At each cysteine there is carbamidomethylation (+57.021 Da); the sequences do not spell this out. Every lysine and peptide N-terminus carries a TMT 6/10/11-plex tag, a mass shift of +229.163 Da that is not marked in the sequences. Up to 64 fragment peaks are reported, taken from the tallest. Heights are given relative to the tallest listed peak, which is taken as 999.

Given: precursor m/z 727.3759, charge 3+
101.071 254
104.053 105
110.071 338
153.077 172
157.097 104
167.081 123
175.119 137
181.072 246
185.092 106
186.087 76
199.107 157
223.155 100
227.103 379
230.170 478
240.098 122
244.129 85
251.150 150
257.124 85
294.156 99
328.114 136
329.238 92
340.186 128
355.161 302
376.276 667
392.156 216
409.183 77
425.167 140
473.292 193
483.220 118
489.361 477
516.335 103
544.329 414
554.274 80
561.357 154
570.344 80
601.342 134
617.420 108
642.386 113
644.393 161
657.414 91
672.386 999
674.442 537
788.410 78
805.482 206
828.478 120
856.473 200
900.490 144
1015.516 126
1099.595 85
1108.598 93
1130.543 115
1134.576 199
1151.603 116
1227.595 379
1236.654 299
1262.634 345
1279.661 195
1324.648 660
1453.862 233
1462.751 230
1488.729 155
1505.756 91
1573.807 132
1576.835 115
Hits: {"VGSAQPSPPDDLDAGGLAQR": 0.99}
PTMs: only the fixed ones | Formula: C89[13C]4H151N26[15N]O33 | Backbone bonds with an ion: 11 of 19 | From protein: EH domain-binding protein 1-like protein 1 (EHBP1L1, Q8N3D4) | Location: 1162-1181 | Organism: Homo sapiens | Stretches of unproven order: G2-S3, P6-S7, L12-A14, G15-Q19
Ion assignments: 175.119 -> y1 | 601.342 -> y6 | 900.490 -> y9 | 1015.516 -> y10 | 1130.543 -> y11 | 1227.595 -> y12 | 1324.648 -> y13 | 329.238 -> b1 | 473.292 -> b3 | 544.329 -> b4 | 672.386 -> b5 | 856.473 -> b7 | 516.335 -> a4 | 644.393 -> a5 | 828.478 -> a7 | 186.087 -> internal-AGG | 328.114 -> internal-PDD | 425.167 -> internal-PPDD | 101.071 -> Q immonium | 230.170 -> tag ion

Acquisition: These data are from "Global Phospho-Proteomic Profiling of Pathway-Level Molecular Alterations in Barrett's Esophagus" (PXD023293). organism=Homo sapiens. Sample conditions: material: esophageal biopsy; multiplexed: Barrett's esophagus, paired adjacent normal and non-Barrett's control biopsies. Protease for the digest: trypsin. These spectra were measured on Q Exactive HF-X. Fragment m/z values are singly charged equivalents where a charge could be assigned, and as recorded otherwise.